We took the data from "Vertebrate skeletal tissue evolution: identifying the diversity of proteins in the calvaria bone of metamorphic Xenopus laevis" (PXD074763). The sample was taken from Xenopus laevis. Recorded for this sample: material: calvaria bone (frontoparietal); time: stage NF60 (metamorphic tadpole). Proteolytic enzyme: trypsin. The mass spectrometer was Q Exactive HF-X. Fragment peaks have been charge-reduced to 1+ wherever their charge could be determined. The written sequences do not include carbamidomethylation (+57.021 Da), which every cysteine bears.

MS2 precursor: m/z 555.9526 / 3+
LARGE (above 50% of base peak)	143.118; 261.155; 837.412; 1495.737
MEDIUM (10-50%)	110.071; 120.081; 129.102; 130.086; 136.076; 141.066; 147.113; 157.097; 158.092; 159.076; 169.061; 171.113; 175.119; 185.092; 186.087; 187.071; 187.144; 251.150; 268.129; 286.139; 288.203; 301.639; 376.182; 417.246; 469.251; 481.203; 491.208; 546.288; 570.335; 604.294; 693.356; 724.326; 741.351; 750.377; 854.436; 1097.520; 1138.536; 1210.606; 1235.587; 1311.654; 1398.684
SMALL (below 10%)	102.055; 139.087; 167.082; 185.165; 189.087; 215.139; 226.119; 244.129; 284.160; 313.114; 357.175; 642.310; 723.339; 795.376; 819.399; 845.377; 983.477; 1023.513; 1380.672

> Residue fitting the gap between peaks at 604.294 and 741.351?
A residue mass of 137.059, that of histidine (H), matches the observed gap of 137.057.

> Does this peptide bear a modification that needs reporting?
Yes, deamidation on N13.

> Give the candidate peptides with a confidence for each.
GLPSTLNELHLDN(deam)NK 98%

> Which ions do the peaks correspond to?
102.055 -> Imm-E | 110.071 -> Imm-H | 129.102 -> y1-H2O | 130.086 -> y1-NH3 | 143.118 -> a2 | 147.113 -> y1 | 157.097 -> internal PS-CO | 167.082 -> internal PS-H2O | 171.113 -> b2 | 185.092 -> internal PS | 187.144 -> internal TL-CO | 189.087 -> internal ST | 215.139 -> internal TL | 244.129 -> y2-NH3 | 251.150 -> internal LH | 261.155 -> y2 | 268.129 -> internal PST-H2O | 286.139 -> internal PST | 357.175 -> internal LNE | 376.182 -> y3 | 481.203 -> internal HLDN(deam) | 491.208 -> y4 | 604.294 -> y5 | 642.310 -> internal PSTLNE | 723.339 -> y6-H2O | 724.326 -> y6-NH3 | 741.351 -> y6 | 837.412 -> y7-NH3 | 854.436 -> y7 | 983.477 -> y8 | 1097.520 -> y9 | 1210.606 -> y10 | 1311.654 -> y11 | 1380.672 -> y12-H2O | 1398.684 -> y12 | 1495.737 -> y13

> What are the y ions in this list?
y1, y2, y3, y4, y5, y6, y7, y8, y9, y10, y11, y12 and y13.

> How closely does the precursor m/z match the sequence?
Calculated m/z 555.9529 implies an error of -0.6 ppm.